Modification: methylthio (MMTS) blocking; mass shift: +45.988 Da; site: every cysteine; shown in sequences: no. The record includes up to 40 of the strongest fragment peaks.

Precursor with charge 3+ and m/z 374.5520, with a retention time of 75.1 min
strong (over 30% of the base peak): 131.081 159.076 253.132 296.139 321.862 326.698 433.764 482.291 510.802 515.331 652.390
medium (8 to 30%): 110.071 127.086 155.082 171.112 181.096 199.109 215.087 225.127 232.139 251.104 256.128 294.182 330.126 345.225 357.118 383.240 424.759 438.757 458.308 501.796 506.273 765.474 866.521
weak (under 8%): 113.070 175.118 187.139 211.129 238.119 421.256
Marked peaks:
* 175.118 = y1
* 232.139 = y2
* 345.225 = y3
* 458.308 = y4
* 515.331 = y5
* 652.390 = y6
* 326.698 = y6^2
* 765.474 = y7
* 383.240 = y7^2
* 866.521 = y8
* 433.764 = y8^2
* 482.291 = y9^2
* 321.862 = y9^3
* 510.802 = y10^2
* 159.076 = b2
* 256.128 = b3
* 424.759 = y8-H2O^2
* 501.796 = y10-H2O^2
* 238.119 = b3-H2O
* 131.081 = a2
* 127.086 = internal-GP-CO
* 155.082 = internal-GP
* 171.112 = internal-GL
* 181.096 = internal-PT-H2O
* 199.109 = internal-PT
* 421.256 = internal-LHGL
* 506.273 = internal-PTLHG
* 110.071 = Imm-H
Peptide candidates:
#1 TGPTLHGLIGR | 0.99
Modifications: none | Calculated monoisotopic mass: 1120.6353 Da | Precursor error: -1.0 ppm | Backbone bonds with an ion: 10 of 10 | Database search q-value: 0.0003 | Protein's organism: Heligmosomoides polygyrus | Measured neutral mass: 1120.634 Da | Order not fixed by the main ion series: none

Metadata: Taxon: Heligmosomoides polygyrus bakeri. Conditions of this sample: material: excretory-secretory products; time: L4 stage (6 days post infection). Proteins were cut into peptides with trypsin. The spectra were recorded on LTQ Orbitrap Elite.